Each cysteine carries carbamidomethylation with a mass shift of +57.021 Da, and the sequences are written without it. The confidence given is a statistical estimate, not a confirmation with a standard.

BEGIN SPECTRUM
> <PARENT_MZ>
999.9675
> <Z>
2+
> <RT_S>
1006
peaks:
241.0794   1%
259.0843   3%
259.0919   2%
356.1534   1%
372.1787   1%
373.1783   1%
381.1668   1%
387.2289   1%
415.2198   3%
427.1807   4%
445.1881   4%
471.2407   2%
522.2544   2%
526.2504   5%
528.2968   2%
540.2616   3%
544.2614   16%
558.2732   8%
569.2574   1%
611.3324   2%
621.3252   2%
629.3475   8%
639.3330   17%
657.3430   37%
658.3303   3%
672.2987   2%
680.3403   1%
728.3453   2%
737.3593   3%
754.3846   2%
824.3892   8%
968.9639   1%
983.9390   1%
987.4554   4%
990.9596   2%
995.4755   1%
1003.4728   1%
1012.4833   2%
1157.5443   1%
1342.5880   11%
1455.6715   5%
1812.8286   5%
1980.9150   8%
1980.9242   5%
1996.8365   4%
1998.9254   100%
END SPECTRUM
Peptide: VSVEELPEEYSGSM[Oxidation]TLGR
Probability: 99%
Other possibilities: -
PTMs: oxidation on M14
Molecular formula: C84H135N21O33S
Monoisotopic mass: 1997.9252 Da
Matched intensity: 80%
Precursor neutral mass: 1997.920 Da
Order taken from the database: V1-S2, V3-E4, S13-R18
Peak identities: int. EE-H2O (241.0794); int. EE (259.0919); int. EEL (372.1787); b4 (415.2198); int. VEEL (471.2407); b5-H2O (526.2504); b5 (544.2614); a6 (629.3475); b6-H2O (639.3330); b6 (657.3430); y6 (680.3403); y13^2 (728.3453); y7 (737.3593); b7 (754.3846); y8 (824.3892); y9 (987.4554); p-H2O^2 (990.9596); b9 (1012.4833); b10-H2O (1157.5443); y12 (1342.5880); y13 (1455.6715); y16 (1812.8286); p (1998.9254)

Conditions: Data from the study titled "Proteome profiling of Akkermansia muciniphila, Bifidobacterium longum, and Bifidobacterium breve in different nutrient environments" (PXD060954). Organism(s): Akkermansia muciniphila ATCC BAA-835. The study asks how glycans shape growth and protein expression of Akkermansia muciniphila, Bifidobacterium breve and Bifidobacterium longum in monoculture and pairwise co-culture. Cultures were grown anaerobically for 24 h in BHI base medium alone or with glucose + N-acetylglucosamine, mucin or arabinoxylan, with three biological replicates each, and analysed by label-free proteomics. Sample conditions: strain: ATCC BAA-835; treatment: monoculture; medium: BHI base medium; material: cell pellet; time: 24 h. enzyme=trypsin. Analysis was carried out on timsTOF Pro.